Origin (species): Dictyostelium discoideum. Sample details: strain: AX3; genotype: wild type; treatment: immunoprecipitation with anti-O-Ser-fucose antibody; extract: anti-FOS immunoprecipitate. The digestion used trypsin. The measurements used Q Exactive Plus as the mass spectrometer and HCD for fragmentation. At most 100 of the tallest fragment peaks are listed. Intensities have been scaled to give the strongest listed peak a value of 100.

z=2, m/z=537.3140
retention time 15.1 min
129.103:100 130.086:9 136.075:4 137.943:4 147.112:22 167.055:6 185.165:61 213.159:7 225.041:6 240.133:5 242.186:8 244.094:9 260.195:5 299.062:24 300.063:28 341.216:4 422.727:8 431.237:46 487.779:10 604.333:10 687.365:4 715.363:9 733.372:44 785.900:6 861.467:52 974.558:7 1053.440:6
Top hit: VLKENETLK 99%
Molecular formula: C47H84N12O16; Monoisotopic mass: 1072.6128 Da; Precursor mass error: +0.6 ppm; Explained intensity: 81%; Species: Dictyostelium discoideum; Order not shown by the fragments: N5-T7
Labelled peaks:
y1-H2O	129.103
a2	185.165
y7	861.467
y7²⁺	431.237
y6	733.372
y1	147.112
y5	604.333
y8²⁺	487.779
y1-NH3	130.086
int EN	244.094
y6-H2O	715.363
y2-H2O	242.186
y7-NH3²⁺	422.727
y8	974.558
b2	213.159
y2	260.195